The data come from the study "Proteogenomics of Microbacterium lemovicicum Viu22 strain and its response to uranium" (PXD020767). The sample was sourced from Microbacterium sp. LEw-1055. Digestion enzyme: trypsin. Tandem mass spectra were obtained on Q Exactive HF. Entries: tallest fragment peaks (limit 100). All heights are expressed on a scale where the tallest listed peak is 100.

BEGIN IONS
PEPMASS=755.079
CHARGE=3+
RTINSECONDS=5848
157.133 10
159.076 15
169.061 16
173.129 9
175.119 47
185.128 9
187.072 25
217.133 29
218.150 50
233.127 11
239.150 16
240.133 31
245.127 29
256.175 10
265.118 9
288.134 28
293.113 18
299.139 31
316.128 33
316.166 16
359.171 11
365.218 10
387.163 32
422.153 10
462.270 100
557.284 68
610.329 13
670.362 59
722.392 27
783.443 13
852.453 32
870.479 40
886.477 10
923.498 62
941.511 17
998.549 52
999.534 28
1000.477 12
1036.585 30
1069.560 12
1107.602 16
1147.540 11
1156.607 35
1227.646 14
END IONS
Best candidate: VRPEQLEALASAGASLLGTSHR
Conf.: 99%
Modified residues: none
Formula: C96H163N31O32
Calculated monoisotopic mass: 2262.2080 Da
Backbone bonds with an ion: 14 of 21
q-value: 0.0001
Stretches of unproven order: V1-R2, P3-Q5, L6-E7, G18-H21
Peak labels:
y1: 175.119
y5: 557.284
y6: 670.362
y7: 783.443
y8: 870.479
y9: 941.511
y10: 998.549
y11: 1069.560
y12: 1156.607
y13: 1227.646
b2: 256.175
b5: 610.329
b7: 852.453
b8: 923.498
b9: 1036.585
b10: 1107.602
b2-17: 239.150
b4-17(2+): 233.127
AL-28 internal: 157.133
AS internal: 159.076
AL internal: 185.128
Likely also present: EGFAYYEEKFDYPYPFAK, charge 3, m/z 755.35; its peaks: b2 187.072, y2 218.150, y3 365.218, y4 462.270, y8 1000.477, y9 1147.540